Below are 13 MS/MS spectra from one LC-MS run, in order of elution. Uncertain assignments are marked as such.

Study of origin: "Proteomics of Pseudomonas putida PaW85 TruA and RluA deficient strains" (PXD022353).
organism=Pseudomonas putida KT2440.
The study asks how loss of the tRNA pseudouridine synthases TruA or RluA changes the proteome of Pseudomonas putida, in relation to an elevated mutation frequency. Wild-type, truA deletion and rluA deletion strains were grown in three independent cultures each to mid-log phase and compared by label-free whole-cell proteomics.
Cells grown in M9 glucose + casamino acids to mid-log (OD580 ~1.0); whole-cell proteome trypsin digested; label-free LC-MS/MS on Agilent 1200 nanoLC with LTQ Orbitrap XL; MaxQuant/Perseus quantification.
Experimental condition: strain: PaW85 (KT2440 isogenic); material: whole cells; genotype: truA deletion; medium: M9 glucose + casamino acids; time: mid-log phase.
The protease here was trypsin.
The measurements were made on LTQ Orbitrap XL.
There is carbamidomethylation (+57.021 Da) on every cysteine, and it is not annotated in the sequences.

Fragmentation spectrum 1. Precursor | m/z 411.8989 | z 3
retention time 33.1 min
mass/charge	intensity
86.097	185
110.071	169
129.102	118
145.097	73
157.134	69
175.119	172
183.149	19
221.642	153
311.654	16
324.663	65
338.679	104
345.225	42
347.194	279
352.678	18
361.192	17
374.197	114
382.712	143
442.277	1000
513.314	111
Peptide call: GKHQGNVAPLGR (confidence 90%)
Theoretical neutral mass: 1232.6738 Da
Precursor neutral mass: 1232.675 Da
Assigned peaks:
m/z 175.12: y_1 +R
m/z 345.23: y_3 +LG
m/z 442.28: y_4 +P
m/z 221.64: y_4 2+
m/z 513.31: y_5 +A
m/z 311.65: b_6 2+
m/z 361.19: b_7 2+ +V
m/z 352.68: b_7-NH3 2+
m/z 86.10: immonium L/I
m/z 110.07: immonium H

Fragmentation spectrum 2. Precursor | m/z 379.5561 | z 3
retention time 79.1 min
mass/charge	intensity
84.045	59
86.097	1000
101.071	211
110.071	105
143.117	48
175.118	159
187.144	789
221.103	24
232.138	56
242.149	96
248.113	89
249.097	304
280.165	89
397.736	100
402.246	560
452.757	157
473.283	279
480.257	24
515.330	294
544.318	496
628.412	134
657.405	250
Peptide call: TLQHIAAGIGR (confidence 99%)
Theoretical neutral mass: 1135.6462 Da
Precursor neutral mass: 1135.646 Da
Assigned peaks:
m/z 175.12: y_1 +R
m/z 232.14: y_2 +G
m/z 402.25: y_4 +GI
m/z 473.28: y_5 +A
m/z 544.32: y_6 +A
m/z 657.41: y_7 +I
m/z 397.74: y_8 2+ +H
m/z 480.26: b_4
m/z 187.14: a_2
m/z 242.15: int LQ
m/z 84.05: immonium Q-NH3
m/z 86.10: immonium L/I
m/z 101.07: immonium Q
m/z 110.07: immonium H

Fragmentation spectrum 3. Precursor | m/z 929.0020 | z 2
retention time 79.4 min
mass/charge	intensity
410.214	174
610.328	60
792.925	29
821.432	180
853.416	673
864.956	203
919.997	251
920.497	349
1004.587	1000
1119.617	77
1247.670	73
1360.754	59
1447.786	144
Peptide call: SKGHSLQDPYLNTLRK (confidence 90%)
Theoretical neutral mass: 1855.9904 Da
Precursor neutral mass: 1855.989 Da
Assigned peaks:
m/z 1004.59: y_8
m/z 1119.62: y_9 +D
m/z 1247.67: y_10 +Q
m/z 1360.75: y_11 +L
m/z 1447.79: y_12 +S
m/z 792.93: y_13 2+ +H
m/z 821.43: y_14 2+ +G
m/z 410.21: b_4
m/z 610.33: b_6 +SL
m/z 853.42: b_8 +QD
m/z 920.00: p-H2O 2+
m/z 920.50: p-H2O 2+ iso1

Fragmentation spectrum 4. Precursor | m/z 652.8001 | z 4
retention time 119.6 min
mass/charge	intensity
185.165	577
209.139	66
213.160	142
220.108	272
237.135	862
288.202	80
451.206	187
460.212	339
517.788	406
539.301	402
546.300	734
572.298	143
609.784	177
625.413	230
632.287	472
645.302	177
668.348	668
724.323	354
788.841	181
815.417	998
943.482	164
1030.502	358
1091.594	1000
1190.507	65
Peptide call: VHNSGHWTIEGAECSQFENHLR (confidence 99%)
Theoretical neutral mass: 2607.1673 Da
Precursor neutral mass: 2607.171 Da
Assigned peaks:
m/z 288.20: y_2 +LR
m/z 539.30: y_4 +NH
m/z 668.35: y_5 +E
m/z 815.42: y_6 +F
m/z 943.48: y_7 +Q
m/z 1030.50: y_8 +S
m/z 724.32: y_12 2+
m/z 788.84: y_13 2+ +E
m/z 237.14: b_2 +VH
m/z 632.29: b_6
m/z 460.21: b_8 2+ +WT
m/z 609.78: b_11 2+ +IEG
m/z 645.30: b_12 2+ +A
m/z 451.21: b_8-H2O 2+
m/z 209.14: a_2

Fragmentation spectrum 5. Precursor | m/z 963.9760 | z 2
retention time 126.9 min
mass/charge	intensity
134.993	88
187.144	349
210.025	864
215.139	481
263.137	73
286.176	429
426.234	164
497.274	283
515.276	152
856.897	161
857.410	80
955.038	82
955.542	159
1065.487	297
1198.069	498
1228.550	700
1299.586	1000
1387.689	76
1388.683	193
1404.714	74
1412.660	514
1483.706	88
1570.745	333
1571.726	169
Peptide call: TLAASALAYCEGKESLDK (confidence 90%)
Theoretical neutral mass: 1925.9404 Da
Precursor neutral mass: 1925.937 Da
Assigned peaks:
m/z 1065.49: y_9
m/z 1228.55: y_10 +Y
m/z 1299.59: y_11 +A
m/z 1412.66: y_12 +L
m/z 1483.71: y_13 +A
m/z 1570.75: y_14 +S
m/z 215.14: b_2 +TL
m/z 286.18: b_3 +A
m/z 515.28: b_6 +ASA
m/z 426.23: b_5-H2O
m/z 497.27: b_6-H2O
m/z 187.14: a_2

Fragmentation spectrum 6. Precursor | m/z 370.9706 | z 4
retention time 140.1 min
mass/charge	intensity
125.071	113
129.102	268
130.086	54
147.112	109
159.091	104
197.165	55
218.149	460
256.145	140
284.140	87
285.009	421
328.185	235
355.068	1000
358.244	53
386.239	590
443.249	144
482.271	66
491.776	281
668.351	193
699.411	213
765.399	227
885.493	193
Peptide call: KSGLLPWLRPDAK (confidence 99%)
Theoretical neutral mass: 1479.8562 Da
Precursor neutral mass: 1479.853 Da
Assigned peaks:
m/z 147.11: y_1 +K
m/z 218.15: y_2 +A
m/z 699.41: y_6
m/z 885.49: y_7 +W
m/z 443.25: y_7 2+
m/z 491.78: y_8 2+ +P
m/z 328.19: y_8 3+
m/z 386.24: b_4
m/z 129.10: y_1-H2O
m/z 130.09: y_1-NH3
m/z 358.24: a_4
m/z 256.15: int PW-CO
m/z 284.14: int PW
m/z 482.27: int LRPD
m/z 765.40: int PWLRPD
m/z 159.09: immonium W

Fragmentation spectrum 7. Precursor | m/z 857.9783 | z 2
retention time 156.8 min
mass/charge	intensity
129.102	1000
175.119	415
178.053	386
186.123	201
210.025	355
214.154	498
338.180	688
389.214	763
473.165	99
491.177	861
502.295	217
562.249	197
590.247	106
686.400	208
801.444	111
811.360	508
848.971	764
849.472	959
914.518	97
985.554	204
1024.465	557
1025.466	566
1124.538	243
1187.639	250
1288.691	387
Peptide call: QIGKTAMAIDAIINQK (confidence 90%)
Theoretical neutral mass: 1713.9447 Da
Precursor neutral mass: 1713.942 Da
Assigned peaks:
m/z 389.21: y_3 +NQK
m/z 502.30: y_4 +I
m/z 985.55: y_9
m/z 1187.64: y_11 +AM
m/z 1288.69: y_12 +T
m/z 801.44: b_8
m/z 914.52: b_9 +I
m/z 129.10: y_1-H2O
m/z 214.15: a_2
m/z 848.97: p-H2O 2+
m/z 849.47: p-NH3 2+

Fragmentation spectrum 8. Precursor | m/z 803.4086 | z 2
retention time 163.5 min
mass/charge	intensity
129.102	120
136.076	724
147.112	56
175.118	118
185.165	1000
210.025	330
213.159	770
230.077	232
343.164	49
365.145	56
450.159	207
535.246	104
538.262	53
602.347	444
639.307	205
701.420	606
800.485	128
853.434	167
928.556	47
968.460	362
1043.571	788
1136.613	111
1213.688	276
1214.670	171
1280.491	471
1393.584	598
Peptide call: GGDYGIDQVVGADIVK (confidence 99%)
Theoretical neutral mass: 1604.8046 Da
Precursor neutral mass: 1604.803 Da
Assigned peaks:
m/z 147.11: y_1 +K
m/z 602.35: y_6
m/z 701.42: y_7 +V
m/z 800.49: y_8 +V
m/z 928.56: y_9 +Q
m/z 1043.57: y_10 +D
m/z 1213.69: y_12 +GI
m/z 230.08: b_3 +GGD
m/z 450.16: b_5 +YG
m/z 129.10: y_1-H2O
m/z 185.17: int IV-CO
m/z 213.16: int IV
m/z 136.08: immonium Y

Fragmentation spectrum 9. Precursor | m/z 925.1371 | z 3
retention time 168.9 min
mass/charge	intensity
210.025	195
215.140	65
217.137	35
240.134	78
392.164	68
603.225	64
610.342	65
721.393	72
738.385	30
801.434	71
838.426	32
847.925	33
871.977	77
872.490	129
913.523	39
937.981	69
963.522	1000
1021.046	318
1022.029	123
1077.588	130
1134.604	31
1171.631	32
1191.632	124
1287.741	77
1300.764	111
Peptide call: MLM[Oxidation]NNLDPQVAENPKELVVYGGIGR (confidence 55%); or M[Oxidation]LMNNLDPQVAENPKELVVYGGIGR (confidence 35%)
Precursor neutral mass: 2772.389 Da
Assigned peaks for the leading candidate:
m/z 721.39: y_7
m/z 1287.74: y_12
m/z 801.43: y_15 2+ +AEN
m/z 963.52: y_18 2+ +PQV
m/z 1021.05: y_19 2+ +D
m/z 1077.59: y_20 2+ +L
m/z 1134.60: y_21 2+ +N
m/z 1191.63: y_22 2+ +N
m/z 392.16: b_3 +MLM[Oxidation]
m/z 603.23: b_5-NH3
m/z 217.14: a_2

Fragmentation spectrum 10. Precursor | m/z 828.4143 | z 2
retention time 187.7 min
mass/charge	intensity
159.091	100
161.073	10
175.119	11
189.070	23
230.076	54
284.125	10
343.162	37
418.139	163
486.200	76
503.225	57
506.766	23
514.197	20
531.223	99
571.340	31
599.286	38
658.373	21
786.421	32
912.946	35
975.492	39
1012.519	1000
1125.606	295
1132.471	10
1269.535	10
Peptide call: GMNDILPEQSPLWR (confidence 99%)
Theoretical neutral mass: 1654.8137 Da
Precursor neutral mass: 1654.814 Da
Assigned peaks:
m/z 175.12: y_1 +R
m/z 571.34: y_4 +PLW
m/z 658.37: y_5 +S
m/z 786.42: y_6 +Q
m/z 1012.52: y_8 +PE
m/z 506.77: y_8 2+
m/z 1125.61: y_9 +L
m/z 189.07: b_2 +GM
m/z 418.14: b_4 +ND
m/z 531.22: b_5 +I
m/z 514.20: b_5-NH3
m/z 161.07: a_2
m/z 503.23: a_5
m/z 230.08: int ND
m/z 343.16: int NDI
m/z 159.09: immonium W

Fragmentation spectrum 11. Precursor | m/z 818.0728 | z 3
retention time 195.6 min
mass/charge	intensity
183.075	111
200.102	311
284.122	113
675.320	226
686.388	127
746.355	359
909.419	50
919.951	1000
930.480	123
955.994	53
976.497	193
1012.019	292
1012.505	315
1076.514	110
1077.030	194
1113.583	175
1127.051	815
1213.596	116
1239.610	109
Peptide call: AQTEALPWRDAPADLAAWEQGR (confidence 90%)
Theoretical neutral mass: 2451.1931 Da
Precursor neutral mass: 2451.197 Da
Assigned peaks:
m/z 675.32: y_5
m/z 746.36: y_6 +A
m/z 930.48: y_8 +LA
m/z 1213.60: y_11 +PAD
m/z 919.95: y_16 2+
m/z 976.50: y_17 2+ +L
m/z 1012.02: y_18 2+ +A
m/z 1127.05: y_20 2+ +TE
m/z 200.10: b_2 +AQ
m/z 1239.61: b_11
m/z 183.08: b_2-NH3
m/z 284.12: b_3-NH3

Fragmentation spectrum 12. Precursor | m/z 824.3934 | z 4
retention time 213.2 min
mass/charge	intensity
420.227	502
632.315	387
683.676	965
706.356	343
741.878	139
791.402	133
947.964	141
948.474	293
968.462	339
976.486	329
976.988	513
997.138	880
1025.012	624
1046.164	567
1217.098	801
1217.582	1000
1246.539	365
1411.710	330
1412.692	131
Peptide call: SAFSFQGHPEASPGPTDVAPLFDRFTDAMAK (confidence 90%)
Theoretical neutral mass: 3293.5452 Da
Precursor neutral mass: 3293.544 Da
Assigned peaks:
m/z 420.23: y_4
m/z 1411.71: y_12
m/z 706.36: y_12 2+
m/z 741.88: y_13 2+ +A
m/z 791.40: y_14 2+ +V
m/z 947.96: y_17 2+ +PTD
m/z 632.32: y_17 3+
m/z 976.49: y_18 2+ +G
m/z 1025.01: y_19 2+ +P
m/z 683.68: y_19 3+
m/z 1217.10: y_23 2+
m/z 997.14: y_28 3+
m/z 1046.16: y_29 3+ +F
m/z 1246.54: b_12
m/z 948.47: y_17 2+ iso1
m/z 976.99: y_18 2+ iso1

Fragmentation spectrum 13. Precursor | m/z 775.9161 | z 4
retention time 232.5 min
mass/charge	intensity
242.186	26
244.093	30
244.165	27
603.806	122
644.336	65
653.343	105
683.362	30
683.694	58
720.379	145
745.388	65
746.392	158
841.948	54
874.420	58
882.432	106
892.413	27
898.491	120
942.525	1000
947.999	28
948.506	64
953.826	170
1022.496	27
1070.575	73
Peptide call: IKDQVDQLEHVILAGFSHQPVIELSER (confidence 90%)
Theoretical neutral mass: 3099.6353 Da
Precursor neutral mass: 3099.635 Da
Assigned peaks:
m/z 942.53: y_8
m/z 1070.58: y_9 +Q
m/z 841.95: y_15 2+
m/z 898.49: y_16 2+ +I
m/z 953.83: y_25 3+
m/z 242.19: b_2 +IK
m/z 603.81: b_10 2+
m/z 653.34: b_11 2+ +V
m/z 720.38: b_19 3+
m/z 644.34: b_11-H2O 2+
m/z 244.09: int DQ